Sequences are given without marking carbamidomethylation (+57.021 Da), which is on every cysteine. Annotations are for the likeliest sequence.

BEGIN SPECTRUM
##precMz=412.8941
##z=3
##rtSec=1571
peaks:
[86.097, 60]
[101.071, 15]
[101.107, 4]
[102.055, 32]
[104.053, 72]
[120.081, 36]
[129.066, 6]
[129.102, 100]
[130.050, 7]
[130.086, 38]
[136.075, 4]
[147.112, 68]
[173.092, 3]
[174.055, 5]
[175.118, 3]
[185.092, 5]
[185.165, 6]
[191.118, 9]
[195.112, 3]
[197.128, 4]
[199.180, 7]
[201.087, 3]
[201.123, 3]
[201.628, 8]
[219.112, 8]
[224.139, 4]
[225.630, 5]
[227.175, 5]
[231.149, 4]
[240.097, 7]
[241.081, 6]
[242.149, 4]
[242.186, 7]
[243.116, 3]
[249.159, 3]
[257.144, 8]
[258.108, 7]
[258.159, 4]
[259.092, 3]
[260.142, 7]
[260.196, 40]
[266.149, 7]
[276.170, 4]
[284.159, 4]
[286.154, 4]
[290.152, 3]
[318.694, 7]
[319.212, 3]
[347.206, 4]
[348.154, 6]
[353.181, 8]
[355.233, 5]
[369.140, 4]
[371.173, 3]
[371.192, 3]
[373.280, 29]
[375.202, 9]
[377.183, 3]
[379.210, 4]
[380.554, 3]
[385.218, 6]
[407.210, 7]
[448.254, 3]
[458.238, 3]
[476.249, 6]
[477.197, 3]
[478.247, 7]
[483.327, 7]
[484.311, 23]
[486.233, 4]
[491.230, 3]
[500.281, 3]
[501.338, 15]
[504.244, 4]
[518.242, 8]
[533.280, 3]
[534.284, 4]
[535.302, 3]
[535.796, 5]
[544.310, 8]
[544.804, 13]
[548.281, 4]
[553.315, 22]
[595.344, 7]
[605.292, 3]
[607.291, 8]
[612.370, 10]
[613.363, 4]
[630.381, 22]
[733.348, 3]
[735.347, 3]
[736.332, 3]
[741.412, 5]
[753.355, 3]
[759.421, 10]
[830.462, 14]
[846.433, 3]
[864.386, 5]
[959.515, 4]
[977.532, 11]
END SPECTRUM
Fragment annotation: y1 = 147.112, y2 = 260.196, y3 = 373.280, y4 = 501.338, y5 = 630.381, y6 = 759.421, y7 = 830.462, y8 = 977.532, y9++ = 553.315, b2 = 260.142, b3 = 407.210, b4 = 478.247, b5 = 607.291, b6 = 736.332, b7 = 864.386, y1-H2O = 129.102, y1-NH3 = 130.086, y2-H2O = 242.186, y4-H2O = 483.327, y4-NH3 = 484.311, y5-H2O = 612.370, y6-H2O = 741.412, y8-H2O = 959.515, y9-H2O++ = 544.310, y9-NH3++ = 544.804, b2-NH3 = 243.116, int AE-CO = 173.092, int FA-CO = 191.118, int LL-CO = 199.180, int AE = 201.087, int FA = 219.112, int LL = 227.175, int EQ-H2O = 240.097, int EE-H2O = 241.081, int QL = 242.149, int EQ = 258.108, int EE = 259.092, int KF = 276.170, int KFA = 347.206, int FAE = 348.154, int EQL-H2O = 353.181, int QLL = 355.233, int EQL = 371.192, int KFAE = 476.249, int FAEE = 477.197, L/I immonium = 86.097, Q immonium = 101.071, K immonium = 101.107, E immonium = 102.055, M immonium = 104.053, F immonium = 120.081
ID: MKFAEEQLLK - very strong, 99%
Chemical formula: C56H93N13O16S
Matched intensity: 79%
From protein: G patch domain-containing protein 4 (GPATCH4, Q5T3I0)
Measured neutral mass: 1235.660 Da

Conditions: Sample organism: Homo sapiens. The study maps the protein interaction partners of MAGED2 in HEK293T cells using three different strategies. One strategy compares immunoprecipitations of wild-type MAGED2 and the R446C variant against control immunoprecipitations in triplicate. Which fragmentation method? HCD.